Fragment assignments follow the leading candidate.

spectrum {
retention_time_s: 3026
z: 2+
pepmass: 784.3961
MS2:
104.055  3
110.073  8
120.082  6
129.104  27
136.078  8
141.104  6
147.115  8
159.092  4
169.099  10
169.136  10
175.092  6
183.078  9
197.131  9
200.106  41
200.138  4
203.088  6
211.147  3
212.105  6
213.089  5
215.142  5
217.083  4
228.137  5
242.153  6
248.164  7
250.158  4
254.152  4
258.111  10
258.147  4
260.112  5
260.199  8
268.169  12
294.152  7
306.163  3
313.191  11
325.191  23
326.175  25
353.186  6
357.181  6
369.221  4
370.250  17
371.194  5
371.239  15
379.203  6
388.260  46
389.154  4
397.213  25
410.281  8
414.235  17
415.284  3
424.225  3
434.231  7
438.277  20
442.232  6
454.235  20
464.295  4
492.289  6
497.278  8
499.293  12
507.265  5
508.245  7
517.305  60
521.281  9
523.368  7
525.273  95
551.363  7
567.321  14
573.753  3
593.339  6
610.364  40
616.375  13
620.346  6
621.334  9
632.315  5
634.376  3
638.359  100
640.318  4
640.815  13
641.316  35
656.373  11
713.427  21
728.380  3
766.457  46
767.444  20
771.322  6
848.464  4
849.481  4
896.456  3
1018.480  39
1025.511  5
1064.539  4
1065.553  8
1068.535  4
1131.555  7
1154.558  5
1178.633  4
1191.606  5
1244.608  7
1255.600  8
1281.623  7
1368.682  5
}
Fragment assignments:
104.055: M immonium
120.082: F immonium
129.104: y1-H2O+
147.115: y1+
183.078: b2-NH3+
200.106: b2+
294.152: y2+
313.191: b3+
397.213: b4-NH3+
414.235: b4+
521.281: y4+
525.273: b5-H2O+
896.456: y7+
1025.511: y8+
1154.558: y9+
1191.606: y10-CH4SO+
1255.600: y10+
1368.682: y11+
Call: AQLTEEDFINIM(ox)K
Chance of being right: 99%
Formula: C68H110N16O24S
Theoretical neutral mass: 1566.7600 Da
Matched intensity: 23%
Neutral mass: 1566.778 Da
Order not shown by the fragments: A1-Q2, D7-I9, N10-I11

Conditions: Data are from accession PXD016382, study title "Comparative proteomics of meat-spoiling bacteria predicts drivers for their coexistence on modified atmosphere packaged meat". The sample: material: bacterial cells; medium: meat simulation medium; time: exponential growth phase. The protease used was trypsin. Acquisition details: instrument Q Exactive HF-X, fragmentation HCD.